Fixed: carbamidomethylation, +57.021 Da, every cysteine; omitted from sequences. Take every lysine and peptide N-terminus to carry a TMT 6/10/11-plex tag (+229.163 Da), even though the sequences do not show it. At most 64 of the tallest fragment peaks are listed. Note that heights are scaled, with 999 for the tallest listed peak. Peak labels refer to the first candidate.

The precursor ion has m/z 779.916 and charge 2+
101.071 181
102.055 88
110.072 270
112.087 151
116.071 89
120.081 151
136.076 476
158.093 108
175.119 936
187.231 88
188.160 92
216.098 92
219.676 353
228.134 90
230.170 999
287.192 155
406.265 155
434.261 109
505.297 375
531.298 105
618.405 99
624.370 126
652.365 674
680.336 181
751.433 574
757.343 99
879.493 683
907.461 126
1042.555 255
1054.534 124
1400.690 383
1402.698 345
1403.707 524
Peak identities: 175.119 y1 +R, 680.336 y5, 907.461 y7 +VQ, 1054.534 y8 +F, 287.192 b1 +G, 434.261 b2 +F, 505.297 b3 +A, 652.365 b4 +F, 751.433 b5 +V, 879.493 b6 +Q, 1042.555 b7 +Y, 158.093 y1-NH3, 406.265 a2, 624.370 a4, 228.134 int(VQ), 101.071 imm Q, 102.055 imm E, 112.087 imm R-NH3, 120.081 imm F, 136.076 imm Y, 230.170 intact tag
Sequence: GFAFVQYVNER
How sure: high, 99%
Other contenders: none close
Mods: only the fixed ones | Formula: C70[13C]4H108N17[15N]O19 | Share of listed intensity explained: 73% | Bond coverage: 8 of 10 | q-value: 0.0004 | From protein: Heterogeneous nuclear ribonucleoproteins C1/C2 (HNRNPC, P07910) | Observed mass: 1557.817 Da

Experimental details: Taxonomy: Homo sapiens. The proteins underwent trypsin digestion. Fragmentation: HCD.